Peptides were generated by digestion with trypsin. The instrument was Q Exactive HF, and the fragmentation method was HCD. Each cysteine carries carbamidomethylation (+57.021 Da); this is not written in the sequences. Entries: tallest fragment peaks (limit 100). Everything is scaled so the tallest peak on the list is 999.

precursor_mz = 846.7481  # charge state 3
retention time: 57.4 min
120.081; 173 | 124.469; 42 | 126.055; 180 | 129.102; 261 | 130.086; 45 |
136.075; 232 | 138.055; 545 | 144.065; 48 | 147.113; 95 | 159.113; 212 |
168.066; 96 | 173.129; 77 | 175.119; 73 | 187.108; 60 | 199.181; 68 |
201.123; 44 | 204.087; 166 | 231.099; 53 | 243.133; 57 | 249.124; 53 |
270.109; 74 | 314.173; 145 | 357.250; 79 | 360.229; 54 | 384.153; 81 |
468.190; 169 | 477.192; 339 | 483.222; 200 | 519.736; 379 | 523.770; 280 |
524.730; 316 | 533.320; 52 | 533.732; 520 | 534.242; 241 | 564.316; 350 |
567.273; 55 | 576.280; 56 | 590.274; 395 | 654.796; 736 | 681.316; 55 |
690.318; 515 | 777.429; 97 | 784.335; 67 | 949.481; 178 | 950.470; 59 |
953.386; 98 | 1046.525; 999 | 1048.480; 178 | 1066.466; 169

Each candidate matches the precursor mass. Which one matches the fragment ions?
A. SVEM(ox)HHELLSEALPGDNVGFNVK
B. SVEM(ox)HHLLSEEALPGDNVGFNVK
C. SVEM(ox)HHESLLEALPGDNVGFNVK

Choice C, SVEM(ox)HHESLLEALPGDNVGFNVK. Count of matched b and y ions: 11 for A, 11 for B and 15 for C.

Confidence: 0.98
Annotated peaks: {"y10": 1046.525, "b11++": 654.796, "b9++": 533.732, "b12++": 690.318, "b10++": 590.274, "y5": 564.316, "b8++": 477.192, "b9-H2O++": 524.730, "y10++": 523.770, "y1-H2O": 129.102, "a2": 159.113, "int(PGDNV)": 483.222, "y9": 949.481, "immonium F": 120.081, "b8-H2O++": 468.190, "b9": 1066.466, "int(LEA)": 314.173, "b8": 953.386, "y7": 777.429, "y1": 147.113, "int(PGDN)": 384.153, "int(SL-CO)": 173.129, "int(PGD)": 270.109, "b2": 187.108, "int(LE)": 243.133, "b12-H2O++": 681.316, "y3": 360.229, "y1-NH3": 130.086, "int(SL)": 201.123}